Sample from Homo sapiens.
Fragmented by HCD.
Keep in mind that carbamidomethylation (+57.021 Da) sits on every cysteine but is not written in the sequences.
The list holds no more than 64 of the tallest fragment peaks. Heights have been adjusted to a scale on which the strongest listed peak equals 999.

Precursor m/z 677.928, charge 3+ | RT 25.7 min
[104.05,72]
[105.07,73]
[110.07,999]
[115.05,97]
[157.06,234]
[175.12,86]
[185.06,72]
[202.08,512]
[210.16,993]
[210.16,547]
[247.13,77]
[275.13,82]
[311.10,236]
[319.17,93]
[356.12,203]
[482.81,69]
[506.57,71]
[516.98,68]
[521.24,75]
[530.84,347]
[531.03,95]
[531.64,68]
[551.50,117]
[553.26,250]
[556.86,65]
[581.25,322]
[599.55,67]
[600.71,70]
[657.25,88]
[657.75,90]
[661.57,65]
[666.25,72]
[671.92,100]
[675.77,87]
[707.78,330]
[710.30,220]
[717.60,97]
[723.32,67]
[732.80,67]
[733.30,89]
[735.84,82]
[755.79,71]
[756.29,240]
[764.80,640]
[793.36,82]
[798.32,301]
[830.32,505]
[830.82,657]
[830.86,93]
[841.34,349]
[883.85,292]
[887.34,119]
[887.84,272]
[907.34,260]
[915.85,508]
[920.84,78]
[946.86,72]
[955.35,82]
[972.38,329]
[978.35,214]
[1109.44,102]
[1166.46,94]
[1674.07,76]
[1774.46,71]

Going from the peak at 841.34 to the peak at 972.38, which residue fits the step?
Measured gap 131.04 versus residue mass 131.04: a match to methionine (M).

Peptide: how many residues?
The peptide is 18 residues long.

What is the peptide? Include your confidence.
#1 SNGNMNTM[Oxidation]GHMMEMMGSR (0.99)

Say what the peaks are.
104.05 Imm-M | 110.07 Imm-H | 175.12 y1 | 185.06 b2-NH3 | 202.08 b2 | 319.17 y3 | 356.12 b4-NH3 | 581.25 y5 | 657.25 y11(2+) | 657.75 y11(2+) iso1 | 671.92 p-H2O(3+) | 675.77 y12-CH4SO(2+) | 707.78 y12(2+) | 710.30 y6 | 732.80 y13-CH4SO(2+) | 733.30 y13-CH4SO(2+) iso1 | 755.79 y13-H2O(2+) | 756.29 y13-NH3(2+) | 764.80 y13(2+) | 798.32 y14-CH4SO(2+) | 830.32 y14(2+) | 830.82 y14(2+) iso1 | 841.34 y7 | 883.85 y16-CH4SO(2+) | 887.34 y15(2+) | 907.34 y16-NH3(2+) | 915.85 y16(2+) | 955.35 y8-NH3 | 972.38 y8 | 1109.44 y9 | 1166.46 y10

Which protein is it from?
Cyclic AMP-responsive element-binding protein 5 (CREB5, Q02930), residues 248 to 265.

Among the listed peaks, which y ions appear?
y1, y3, y5, y6, y7, y8, y9, y10, y11, y12, y13, y14, y15 and y16.